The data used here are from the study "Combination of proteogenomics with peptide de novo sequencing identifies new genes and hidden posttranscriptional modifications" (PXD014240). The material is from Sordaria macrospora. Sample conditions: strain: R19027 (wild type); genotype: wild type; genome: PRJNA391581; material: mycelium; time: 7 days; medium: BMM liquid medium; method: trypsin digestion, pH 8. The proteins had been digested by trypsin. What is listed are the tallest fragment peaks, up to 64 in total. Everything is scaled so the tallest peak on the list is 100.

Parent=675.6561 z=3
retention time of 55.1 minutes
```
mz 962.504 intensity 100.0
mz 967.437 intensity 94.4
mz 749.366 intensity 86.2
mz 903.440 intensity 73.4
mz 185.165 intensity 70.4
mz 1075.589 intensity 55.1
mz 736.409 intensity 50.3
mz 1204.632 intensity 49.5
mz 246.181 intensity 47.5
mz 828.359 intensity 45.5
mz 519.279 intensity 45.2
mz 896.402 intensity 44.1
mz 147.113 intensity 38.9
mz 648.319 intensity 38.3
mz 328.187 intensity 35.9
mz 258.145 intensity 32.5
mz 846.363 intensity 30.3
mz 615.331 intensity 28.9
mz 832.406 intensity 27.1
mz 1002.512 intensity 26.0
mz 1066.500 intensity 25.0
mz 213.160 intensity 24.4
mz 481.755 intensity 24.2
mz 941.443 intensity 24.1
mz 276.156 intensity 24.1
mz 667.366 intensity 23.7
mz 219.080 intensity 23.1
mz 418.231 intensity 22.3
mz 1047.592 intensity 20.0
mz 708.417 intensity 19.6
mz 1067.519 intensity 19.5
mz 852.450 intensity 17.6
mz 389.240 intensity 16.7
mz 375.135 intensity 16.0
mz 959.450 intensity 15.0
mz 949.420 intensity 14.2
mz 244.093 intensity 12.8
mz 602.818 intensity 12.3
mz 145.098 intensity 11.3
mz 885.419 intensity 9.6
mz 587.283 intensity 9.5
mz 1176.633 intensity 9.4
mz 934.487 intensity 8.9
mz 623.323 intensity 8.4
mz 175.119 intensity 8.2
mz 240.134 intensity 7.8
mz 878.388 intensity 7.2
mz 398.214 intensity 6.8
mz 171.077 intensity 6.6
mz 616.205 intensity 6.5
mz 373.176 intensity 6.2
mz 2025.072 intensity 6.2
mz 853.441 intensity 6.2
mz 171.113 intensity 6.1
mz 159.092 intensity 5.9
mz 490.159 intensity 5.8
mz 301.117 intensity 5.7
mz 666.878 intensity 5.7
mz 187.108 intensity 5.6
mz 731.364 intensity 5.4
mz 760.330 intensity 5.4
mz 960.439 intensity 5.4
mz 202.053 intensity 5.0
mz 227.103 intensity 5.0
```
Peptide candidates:
  VLDMQDGSIVAM(+15.99)TETGDVK: 0.99
Mods: oxidation on M12; Calculated monoisotopic mass: 2023.9442 Da; Explained intensity: 61%; Bonds covered: 13 of 18; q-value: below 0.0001; Source protein: Translation elongation factor IF5A C-terminal domain-containing protein (SMACR_01601, A0A8S8ZZ67); Organism: Sordaria macrospora; Precursor neutral mass: 2023.946 Da; Residues whose order the peaks leave open: V1-L2, M4-Q5, D6-S8, G16-D17
Assignments: 967.437 [y9] | 749.366 [y7] | 903.440 [y9-CH4SO] | 185.165 [a2] | 246.181 [y2] | 828.359 [b8-H2O] | 519.279 [y5] | 896.402 [y8] | 147.113 [y1] | 648.319 [y6] | 328.187 [b3] | 258.145 [int. GSI] | 846.363 [b8] | 832.406 [y8-CH4SO] | 1002.512 [y10-CH4SO] | 1066.500 [y10] | 213.160 [b2] | 941.443 [b9-H2O] | 219.080 [int. AM(+15.99)] | 418.231 [y4] | 375.135 [int. DMQ] | 959.450 [b9] | 949.420 [y9-H2O] | 244.093 [int. QD] | 587.283 [b5] | 240.134 [int. GSI-H2O] | 878.388 [y8-H2O] | 171.113 [int. VA] | 490.159 [int. DMQD] | 731.364 [y7-H2O]